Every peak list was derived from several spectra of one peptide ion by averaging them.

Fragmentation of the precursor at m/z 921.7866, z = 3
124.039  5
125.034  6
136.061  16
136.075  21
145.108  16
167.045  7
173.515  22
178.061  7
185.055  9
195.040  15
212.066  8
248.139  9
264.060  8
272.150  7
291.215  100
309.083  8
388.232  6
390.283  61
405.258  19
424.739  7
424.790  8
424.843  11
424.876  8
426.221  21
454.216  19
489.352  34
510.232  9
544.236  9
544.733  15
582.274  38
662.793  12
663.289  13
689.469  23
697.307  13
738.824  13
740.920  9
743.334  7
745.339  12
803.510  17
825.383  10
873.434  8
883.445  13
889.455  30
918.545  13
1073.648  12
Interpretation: (itraq4)-DGHQYNNNVHS(ph)TVGVNNSLVVK(itraq4)
Chance of being right: 75%
Alternatives: (itraq4)-DGHQYNNNVHST(ph)VGVNNSLVVK(itraq4) (confidence 20%)
These differ only in where the modification sits.
Peaks accounted for (top candidate):
y1	291.215
y2	390.283
y3	489.352
y5	689.469
y6	803.510
y9	1073.648
b3	454.216
b4	582.274
b5	745.339
b8^2	544.236
b14-H3PO4^2	825.383
a3	426.221
Imm-Y	136.075
cleaved tag	145.108

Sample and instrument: Taxon: Plasmodium falciparum. The fragments were produced by HCD.